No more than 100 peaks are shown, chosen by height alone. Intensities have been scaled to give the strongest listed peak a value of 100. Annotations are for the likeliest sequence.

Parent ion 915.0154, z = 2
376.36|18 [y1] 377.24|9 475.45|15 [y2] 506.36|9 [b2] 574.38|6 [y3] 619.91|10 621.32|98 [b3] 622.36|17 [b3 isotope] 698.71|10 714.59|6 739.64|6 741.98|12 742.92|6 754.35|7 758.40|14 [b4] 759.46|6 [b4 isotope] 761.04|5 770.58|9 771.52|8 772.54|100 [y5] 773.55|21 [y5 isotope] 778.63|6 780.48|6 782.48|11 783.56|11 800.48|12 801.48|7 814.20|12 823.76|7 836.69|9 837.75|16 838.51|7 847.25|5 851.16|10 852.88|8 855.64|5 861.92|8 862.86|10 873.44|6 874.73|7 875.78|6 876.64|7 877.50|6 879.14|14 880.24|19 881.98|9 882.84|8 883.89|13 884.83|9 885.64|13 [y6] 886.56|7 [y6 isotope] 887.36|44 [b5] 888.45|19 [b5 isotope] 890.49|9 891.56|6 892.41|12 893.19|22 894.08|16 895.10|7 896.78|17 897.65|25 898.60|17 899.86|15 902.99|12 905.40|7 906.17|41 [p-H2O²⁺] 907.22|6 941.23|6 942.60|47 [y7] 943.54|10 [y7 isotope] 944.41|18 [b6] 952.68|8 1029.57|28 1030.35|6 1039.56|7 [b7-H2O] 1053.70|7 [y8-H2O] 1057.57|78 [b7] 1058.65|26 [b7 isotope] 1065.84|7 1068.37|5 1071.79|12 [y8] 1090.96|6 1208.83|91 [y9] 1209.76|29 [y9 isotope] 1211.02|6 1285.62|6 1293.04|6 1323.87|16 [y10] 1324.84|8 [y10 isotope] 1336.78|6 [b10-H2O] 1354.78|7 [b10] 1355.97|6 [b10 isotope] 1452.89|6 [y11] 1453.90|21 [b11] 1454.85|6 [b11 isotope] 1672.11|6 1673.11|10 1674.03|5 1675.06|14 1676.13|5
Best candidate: (+229.16)-FEDHEGLPTVVK(+229.16) (99%)
Modifications: a TMT 6/10/11-plex tag on the N-terminus and a TMT 6/10/11-plex tag on K12 | Elemental formula: C78[13C]8H135N17[15N]2O24 | Theoretical neutral mass: 1828.0136 Da | Mass error: +1.4 ppm | Matched intensity: 57% | Source protein: Cysteine--tRNA ligase, cytoplasmic (CARS1, P49589) | Position in protein: 629-640 | Organism: Homo sapiens | Precursor neutral mass: 1828.016 Da | Residues the ladder does not order: P8-T9

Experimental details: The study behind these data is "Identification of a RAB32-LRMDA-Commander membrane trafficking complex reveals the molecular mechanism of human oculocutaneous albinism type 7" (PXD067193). The sample was sourced from Homo sapiens. GFP-trap pulldowns from stably transduced cells; on-bead reduction, alkylation, trypsin digestion; TMT 10plex/TMTpro16 labelling, pooling, high-pH RP fractionation; nano-LC Orbitrap Fusion SPS-MS3 data-dependent acquisition; Proteome Discoverer quantification. Experimental condition: material: GFP-trap pulldown from cultured cells; treatment: GFP-trap pull-down; method: TMT 10plex, high-pH fractionated, SPS-MS3, Proteome Discoverer result file. The protein sample was treated with trypsin for digestion. The fragments were produced by CID. Fragment tolerance: 0.5 m/z.